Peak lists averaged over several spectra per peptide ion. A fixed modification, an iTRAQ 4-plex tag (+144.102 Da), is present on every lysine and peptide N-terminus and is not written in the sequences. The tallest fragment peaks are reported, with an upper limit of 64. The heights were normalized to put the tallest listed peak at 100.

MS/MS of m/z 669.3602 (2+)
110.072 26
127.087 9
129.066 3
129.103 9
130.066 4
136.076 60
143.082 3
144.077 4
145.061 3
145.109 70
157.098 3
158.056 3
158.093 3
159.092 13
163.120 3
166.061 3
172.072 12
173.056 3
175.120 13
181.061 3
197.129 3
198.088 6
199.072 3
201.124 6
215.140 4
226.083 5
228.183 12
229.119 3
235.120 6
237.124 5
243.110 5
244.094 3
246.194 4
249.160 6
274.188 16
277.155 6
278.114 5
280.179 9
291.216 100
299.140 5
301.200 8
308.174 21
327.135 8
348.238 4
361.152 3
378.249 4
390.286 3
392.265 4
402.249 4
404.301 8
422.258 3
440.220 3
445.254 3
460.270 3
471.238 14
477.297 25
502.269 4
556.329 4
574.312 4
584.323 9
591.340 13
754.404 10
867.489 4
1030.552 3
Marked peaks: {"immonium Y": 136.076, "whole tag": 145.109, "immonium W": 159.092, "int YL-CO": 249.160, "y1-NH3+": 274.188, "int YL": 277.155, "int YN": 278.114, "a1+": 280.179, "y1+": 291.216, "b1+": 308.174, "int YLY": 440.220, "y2-NH3+": 460.270, "b2+": 471.238, "y2+": 477.297, "a3+": 556.329, "y3-NH3+": 574.312, "b3+": 584.323, "y3+": 591.340, "y4+": 754.404, "y5+": 867.489, "y6+": 1030.552}
First choice: YYLYNWK (prob. 0.99)
PTMs: only the fixed ones
Matched intensity: 63%
Bond coverage: 6 of 6
Protein: Glycylpeptide N-tetradecanoyltransferase (NMT, Q8ILW6)
Position in protein: 390-396
Taxon: Plasmodium falciparum

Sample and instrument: Taxon: Plasmodium falciparum. How were the ions fragmented? By HCD.